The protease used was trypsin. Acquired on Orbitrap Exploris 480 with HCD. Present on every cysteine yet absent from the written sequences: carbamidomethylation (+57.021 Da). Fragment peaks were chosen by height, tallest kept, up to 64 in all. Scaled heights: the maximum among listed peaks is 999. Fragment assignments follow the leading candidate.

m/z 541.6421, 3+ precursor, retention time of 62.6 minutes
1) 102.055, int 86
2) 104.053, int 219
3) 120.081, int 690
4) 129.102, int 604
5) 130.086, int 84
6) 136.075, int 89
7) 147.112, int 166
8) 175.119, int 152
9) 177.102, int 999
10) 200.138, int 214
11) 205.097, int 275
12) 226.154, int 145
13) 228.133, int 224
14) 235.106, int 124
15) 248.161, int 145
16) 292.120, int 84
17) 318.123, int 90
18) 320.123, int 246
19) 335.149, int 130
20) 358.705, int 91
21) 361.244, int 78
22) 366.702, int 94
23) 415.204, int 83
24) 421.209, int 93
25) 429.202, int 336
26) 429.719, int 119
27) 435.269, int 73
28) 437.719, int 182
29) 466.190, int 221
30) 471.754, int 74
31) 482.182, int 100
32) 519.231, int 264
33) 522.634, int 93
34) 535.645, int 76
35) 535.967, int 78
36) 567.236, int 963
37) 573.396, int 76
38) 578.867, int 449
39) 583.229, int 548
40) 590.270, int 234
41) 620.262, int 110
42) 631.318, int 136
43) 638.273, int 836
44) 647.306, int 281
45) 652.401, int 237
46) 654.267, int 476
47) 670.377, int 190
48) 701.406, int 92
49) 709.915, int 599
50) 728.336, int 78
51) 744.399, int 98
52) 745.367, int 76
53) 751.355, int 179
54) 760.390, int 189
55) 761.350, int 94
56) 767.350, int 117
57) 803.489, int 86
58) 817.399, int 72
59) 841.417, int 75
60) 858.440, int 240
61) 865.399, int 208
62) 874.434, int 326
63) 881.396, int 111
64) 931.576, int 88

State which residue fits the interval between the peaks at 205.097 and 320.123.
The separation is 115.026, consistent with aspartate (D) at residue mass 115.027.

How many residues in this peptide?
It has 14 residues.

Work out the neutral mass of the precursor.
1621.904 Da, calculated as (m/z − 1.00728) × 3.

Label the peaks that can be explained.
mz,ion
147.112,y1+ +K
248.161,y2+ +T
361.244,y3+ +L
573.396,y5+ +VL
803.489,y7+ +TE
931.576,y8+ +K
578.867,y10++ +PK
652.401,y11++ +F
435.269,y11+++
709.915,y12++ +D
522.634,y13+++ +F
205.097,b2+ +GF
320.123,b3+ +D
129.102,y1-H2O+
130.086,y1-NH3+
701.406,y12-NH3++
177.102,a2+
535.967,prec-NH3+++
102.055,immonium E
120.081,immonium F

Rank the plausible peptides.
#1 GFDFPKKTEVLLTK: 0.99
Probable co-eluting peptide: M[+15.9949]EKELINLATMCR, charge 3, m/z 542.27; its peaks: y1+ 175.119, y2+ 335.149, y3+ 466.190, y4+ 567.236, y5+ 638.273, b5+ 647.306, y6+ 751.355, b6+ 760.390, y7+ 865.399, b7+ 874.434